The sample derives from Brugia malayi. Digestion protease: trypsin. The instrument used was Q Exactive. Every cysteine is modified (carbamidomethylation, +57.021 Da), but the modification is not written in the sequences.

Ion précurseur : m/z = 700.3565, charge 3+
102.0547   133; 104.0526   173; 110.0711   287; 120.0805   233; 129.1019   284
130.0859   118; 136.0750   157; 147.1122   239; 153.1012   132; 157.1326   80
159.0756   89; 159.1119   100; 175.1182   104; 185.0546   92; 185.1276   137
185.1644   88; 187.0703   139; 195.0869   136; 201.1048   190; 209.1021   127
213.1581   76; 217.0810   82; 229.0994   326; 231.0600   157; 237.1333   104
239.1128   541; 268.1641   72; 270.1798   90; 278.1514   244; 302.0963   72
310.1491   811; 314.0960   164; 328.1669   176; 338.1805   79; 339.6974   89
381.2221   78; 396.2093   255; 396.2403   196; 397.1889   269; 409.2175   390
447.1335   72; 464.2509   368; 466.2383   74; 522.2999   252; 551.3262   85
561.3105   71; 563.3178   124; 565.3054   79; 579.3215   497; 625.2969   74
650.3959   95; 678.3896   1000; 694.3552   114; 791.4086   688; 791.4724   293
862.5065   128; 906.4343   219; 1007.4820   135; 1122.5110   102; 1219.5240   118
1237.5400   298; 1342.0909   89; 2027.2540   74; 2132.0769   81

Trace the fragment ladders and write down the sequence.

The precursor at m/z 700.3565, charge 3+, has a neutral mass of 2098.048 Da.

y series (read from the C-terminus; start 19.018, water plus a proton):
y1 147.1122: +128.0944 = K
y2 278.1514: +131.0392 = M
y4 464.2509: +186.0995 = a gap that fits S + V (order open)
y5 563.3178: +99.0669 = V
y6 694.3552: +131.0374 = M
y7 791.4086: +97.0534 = P
y8 906.4343: +115.0257 = D
y9 1007.4820: +101.0477 = T
y10 1122.5110: +115.0290 = D
y11 1237.5400: +115.0290 = D
Step from the final y ion to the whole peptide (MH+): 861.51 = a stretch of undetermined residues

Here is the b series, read from the N-terminus and starting from a proton (1.007):
b2 239.1128: +238.1055 = a gap that fits H + T (order open)
b3 310.1491: +71.0363 = A
b4 409.2175: +99.0684 = V
b5 522.2999: +113.0824 = L/I
b6 579.3215: +57.0216 = G
b7 678.3896: +99.0681 = V
b8 791.4724: +113.0828 = L/I
b9 862.5065: +71.0341 = A

That gives {238.1055}AVLGVLADDTDPMV{186.0995}MK; these steps do not settle the rest. Leu and Ile weigh the same, so both are written L.

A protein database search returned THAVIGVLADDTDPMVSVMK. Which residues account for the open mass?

Gap 238.1055 -> TH (238.107)
Gap 186.0995 -> SV (186.100)
The peptide's calculated mass is 2098.044 Da.

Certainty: 99%
Matched peaks:
| m/z | ion |
|---|---|
| 104.05 | immonium M |
| 110.07 | immonium H |
| 129.10 | y1-H2O |
| 130.09 | y1-NH3 |
| 147.11 | y1 |
| 157.13 | LA-CO internal |
| 159.08 | AD-CO internal |
| 185.13 | LA internal |
| 185.16 | VI-CO internal |
| 187.07 | AD internal |
| 201.10 | PM-CO internal |
| 209.10 | HA internal |
| 213.16 | VI internal |
| 217.08 | DT internal |
| 229.10 | PM internal |
| 231.06 | DD internal |
| 239.11 | b2 |
| 270.18 | VIG internal |
| 278.15 | y2 |
| 302.10 | ADD internal |
| 310.15 | b3 |
| 328.17 | PMV internal |
| 339.70 | b7²⁺ |
| 381.22 | a4 |
| 396.21 | y7²⁺ |
| 396.24 | b8²⁺ |
| 409.22 | b4 |
| 447.13 | DDTD internal |
| 464.25 | y4 |
| 522.30 | b5 |
| 551.33 | a6 |
| 561.31 | b6-H2O |
| 563.32 | y5 |
| 579.32 | b6 |
| 650.40 | a7 |
| 678.39 | b7 |
| 694.36 | y6 |
| 791.41 | y7 |
| 791.47 | b8 |
| 862.51 | b9 |
| 906.43 | y8 |
| 1007.48 | y9 |
| 1122.51 | y10 |
| 1219.52 | y11-H2O |
| 1237.54 | y11 |